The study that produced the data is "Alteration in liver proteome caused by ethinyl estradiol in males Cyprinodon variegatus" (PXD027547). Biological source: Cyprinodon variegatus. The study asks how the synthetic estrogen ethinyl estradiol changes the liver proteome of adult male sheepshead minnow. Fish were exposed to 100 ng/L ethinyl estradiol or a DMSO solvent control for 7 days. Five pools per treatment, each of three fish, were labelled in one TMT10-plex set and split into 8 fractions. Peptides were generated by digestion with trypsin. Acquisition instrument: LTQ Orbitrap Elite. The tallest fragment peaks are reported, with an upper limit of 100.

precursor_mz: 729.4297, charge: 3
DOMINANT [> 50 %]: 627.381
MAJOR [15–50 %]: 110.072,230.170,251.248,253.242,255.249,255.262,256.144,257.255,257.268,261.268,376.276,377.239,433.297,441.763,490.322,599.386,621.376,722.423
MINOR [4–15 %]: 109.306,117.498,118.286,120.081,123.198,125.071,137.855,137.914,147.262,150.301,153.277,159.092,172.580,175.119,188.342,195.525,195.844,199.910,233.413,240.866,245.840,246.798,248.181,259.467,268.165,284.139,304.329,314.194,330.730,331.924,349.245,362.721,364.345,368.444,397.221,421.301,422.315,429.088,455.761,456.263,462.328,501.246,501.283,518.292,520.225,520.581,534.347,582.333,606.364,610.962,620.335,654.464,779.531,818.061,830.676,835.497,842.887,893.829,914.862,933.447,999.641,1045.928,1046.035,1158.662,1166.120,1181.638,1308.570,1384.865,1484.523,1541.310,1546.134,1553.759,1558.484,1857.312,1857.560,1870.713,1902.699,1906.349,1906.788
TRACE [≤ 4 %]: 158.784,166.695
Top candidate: [+229.1629]-FLHPWLGTGLLTSTGK[+229.1629] (prob. 99%)
PTMs: a TMT 6/10/11-plex tag on the N-terminus and a TMT 6/10/11-plex tag on K16
Molecular formula: C98[13C]8H166N22[15N]2O25
Mass error: +0.3 ppm
Explained intensity: 36%
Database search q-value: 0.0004
Order not shown by the fragments: L6-L11
Fragment matches: imm H at 110.072, imm F at 120.081, imm W at 159.092, cleaved tag at 230.170, b3^2+ at 314.194, a1 at 349.245, b4^2+ at 362.721, y1 at 376.276, b1 at 377.239, int. PWL at 397.221, y2 at 433.297, b5^2+ at 455.761, a2 at 462.328, b2 at 490.322, y3 at 534.347, b8-18^2+ at 582.333, a3 at 599.386, y4 at 621.376, b3 at 627.381, y5 at 722.423